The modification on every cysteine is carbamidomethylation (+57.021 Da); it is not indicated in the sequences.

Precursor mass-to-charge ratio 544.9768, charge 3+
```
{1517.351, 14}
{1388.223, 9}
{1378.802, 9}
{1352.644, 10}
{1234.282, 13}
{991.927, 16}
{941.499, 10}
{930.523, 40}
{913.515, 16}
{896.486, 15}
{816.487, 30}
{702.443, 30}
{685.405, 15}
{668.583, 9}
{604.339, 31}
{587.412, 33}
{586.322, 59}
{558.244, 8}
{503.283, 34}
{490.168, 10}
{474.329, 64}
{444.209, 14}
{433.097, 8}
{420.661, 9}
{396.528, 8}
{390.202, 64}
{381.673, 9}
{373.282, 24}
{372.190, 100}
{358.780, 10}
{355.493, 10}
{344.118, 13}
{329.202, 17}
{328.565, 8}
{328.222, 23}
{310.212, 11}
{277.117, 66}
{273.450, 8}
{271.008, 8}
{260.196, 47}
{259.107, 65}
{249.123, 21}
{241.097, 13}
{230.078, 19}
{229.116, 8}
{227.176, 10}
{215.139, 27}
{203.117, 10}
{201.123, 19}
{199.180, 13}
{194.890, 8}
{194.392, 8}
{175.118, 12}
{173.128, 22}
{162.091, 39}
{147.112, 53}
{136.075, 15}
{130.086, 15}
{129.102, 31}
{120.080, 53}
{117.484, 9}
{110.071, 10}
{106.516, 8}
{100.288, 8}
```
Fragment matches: 120.08 [imm. F], 129.10 [y1-H2O], 130.09 [y1-NH3], 147.11 [y1], 162.09 [a1], 173.13 [SI-CO internal], 199.18 [IL-CO internal], 201.12 [SI internal], 215.14 [LT internal], 227.18 [IL internal], 229.12 [DI internal], 230.08 [ND internal], 249.12 [a2], 259.11 [b2-H2O], 260.20 [y2], 277.12 [b2], 310.21 [ILT-H2O internal], 328.22 [ILT internal], 344.12 [NND internal], 372.19 [b3-H2O], 373.28 [y3], 390.20 [b3], 444.21 [NDIT internal], 474.33 [y4], 503.28 [b4], 586.32 [b5-H2O], 587.41 [y5], 604.34 [b5], 702.44 [y6], 816.49 [y7], 930.52 [y8]
Candidates:
1. (+42.01)-FSILTVNNDITLLK (99%)
Elemental formula: C75H125N17O23; Theoretical neutral mass: 1631.9134 Da; Share of listed intensity explained: 75%; Neutral mass: 1631.909 Da; Order taken from the database: F1-S2

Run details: Sample: Homo sapiens. Digest: trypsin. Fragmentation by HCD.